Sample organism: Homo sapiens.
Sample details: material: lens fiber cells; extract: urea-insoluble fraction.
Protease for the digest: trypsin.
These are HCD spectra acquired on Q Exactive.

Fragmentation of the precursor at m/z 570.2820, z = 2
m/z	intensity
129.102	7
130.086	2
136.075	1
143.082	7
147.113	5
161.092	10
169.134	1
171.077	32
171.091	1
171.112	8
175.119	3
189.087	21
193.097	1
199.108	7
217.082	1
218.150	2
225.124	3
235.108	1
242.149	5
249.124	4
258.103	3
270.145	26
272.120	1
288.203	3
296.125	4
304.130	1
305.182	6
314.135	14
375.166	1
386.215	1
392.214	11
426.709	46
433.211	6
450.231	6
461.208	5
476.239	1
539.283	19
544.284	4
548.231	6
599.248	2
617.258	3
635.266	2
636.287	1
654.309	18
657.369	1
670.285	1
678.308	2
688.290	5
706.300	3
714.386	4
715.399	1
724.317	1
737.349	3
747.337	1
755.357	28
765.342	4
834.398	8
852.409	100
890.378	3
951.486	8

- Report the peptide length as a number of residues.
  Residue count: 11.

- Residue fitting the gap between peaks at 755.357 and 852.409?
  The peaks are 97.052 apart, matching proline (P) with residue mass 97.053.

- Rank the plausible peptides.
  STVPTDFSSAK (99%)

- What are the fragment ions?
  147.113 [y1], 218.150 [y2], 305.182 [y3], 392.214 [y4], 539.283 [y5], 270.145 [y5(2+)], 654.309 [y6], 755.357 [y7], 852.409 [y8], 426.709 [y8(2+)], 951.486 [y9], 476.239 [y9(2+)], 189.087 [b2], 129.102 [y1-H2O], 130.086 [y1-NH3], 737.349 [y7-H2O], 834.398 [y8-H2O], 171.077 [b2-H2O], 161.092 [a2], 171.112 [internal PT-CO], 199.108 [internal PT], 217.082 [internal TD], 235.108 [internal FS], 296.125 [internal PTD-H2O], 314.135 [internal PTD], 548.231 [internal PTDFS], 635.266 [internal PTDFSS]

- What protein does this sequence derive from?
  Leukocyte surface antigen CD47 (CD47, Q08722), residues 75 to 85.

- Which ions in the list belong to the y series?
  y1, y2, y3, y4, y5, y6, y7, y8 and y9.